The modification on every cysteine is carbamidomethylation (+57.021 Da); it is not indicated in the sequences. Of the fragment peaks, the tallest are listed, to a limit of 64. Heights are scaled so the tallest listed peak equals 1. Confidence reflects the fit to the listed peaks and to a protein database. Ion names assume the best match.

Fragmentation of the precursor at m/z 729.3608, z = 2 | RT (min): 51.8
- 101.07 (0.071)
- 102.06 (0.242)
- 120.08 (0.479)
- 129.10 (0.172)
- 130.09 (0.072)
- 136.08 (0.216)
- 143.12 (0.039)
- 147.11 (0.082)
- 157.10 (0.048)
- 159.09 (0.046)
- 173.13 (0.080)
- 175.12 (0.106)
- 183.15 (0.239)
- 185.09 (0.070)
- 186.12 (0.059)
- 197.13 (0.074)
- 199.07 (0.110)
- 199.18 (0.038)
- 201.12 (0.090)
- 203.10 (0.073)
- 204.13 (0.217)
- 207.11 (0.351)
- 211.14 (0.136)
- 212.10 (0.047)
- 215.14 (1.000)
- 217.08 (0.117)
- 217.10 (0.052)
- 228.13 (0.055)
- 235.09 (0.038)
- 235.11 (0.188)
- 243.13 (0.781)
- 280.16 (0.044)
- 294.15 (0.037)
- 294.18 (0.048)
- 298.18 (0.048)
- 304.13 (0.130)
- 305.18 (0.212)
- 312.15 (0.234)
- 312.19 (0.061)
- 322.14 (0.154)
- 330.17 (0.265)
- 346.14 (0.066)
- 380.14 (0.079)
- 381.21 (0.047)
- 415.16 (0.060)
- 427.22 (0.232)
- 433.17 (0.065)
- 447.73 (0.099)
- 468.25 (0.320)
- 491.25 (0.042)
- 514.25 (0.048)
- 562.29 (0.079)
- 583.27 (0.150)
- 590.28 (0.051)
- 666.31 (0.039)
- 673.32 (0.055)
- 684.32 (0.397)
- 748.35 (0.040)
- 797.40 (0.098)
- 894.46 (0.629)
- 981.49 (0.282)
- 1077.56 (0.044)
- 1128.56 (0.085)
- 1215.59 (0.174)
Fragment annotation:
  102.06 imm E
  120.08 imm F
  129.10 y1-H2O+
  130.09 y1-NH3+
  136.08 imm Y
  147.11 y1+
  157.10 internal-SP-CO
  183.15 internal-PI-CO
  185.09 internal-SP
  186.12 y2-H2O+
  199.07 internal-ES-H2O
  204.13 y2+
  207.11 internal-SF-CO
  211.14 internal-PI
  215.14 a2+
  217.08 internal-ES
  217.10 internal-SF-H2O
  235.11 internal-SF
  243.13 b2+
  280.16 internal-SPI-H2O
  294.18 internal-PIT-H2O
  298.18 internal-SPI
  304.13 internal-SFS-H2O
  305.18 y3+
  312.15 b3-H2O+
  312.19 internal-PIT
  322.14 internal-SFS
  330.17 b3+
  380.14 internal-TDY
  427.22 internal-PITD
  447.73 y8++
  468.25 y4+
  491.25 y9++
  583.27 y5+
  590.28 internal-PITDY
  666.31 y6-H2O+
  684.32 y6+
  797.40 y7+
  894.46 y8+
  981.49 y9+
  1128.56 y10+
  1215.59 y11+
Assignment: LESFSPITDYTGK, 99%
Explained intensity: 87%; Bonds covered: 11 of 12; Order taken from the database: L1-E2

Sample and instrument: In terms of species, the sample is from Synechococcus elongatus PCC 7942 = FACHB-805. Isolated thylakoid membranes digested in-solution with trypsin (Rapigest, ammonium bicarbonate), C18 StageTip desalting; nanoLC-MS/MS on a Q Exactive in data-dependent top-10 mode; label-free quantification in Progenesis QI. Peptides were produced with trypsin as the protease. Instrument used: Q Exactive.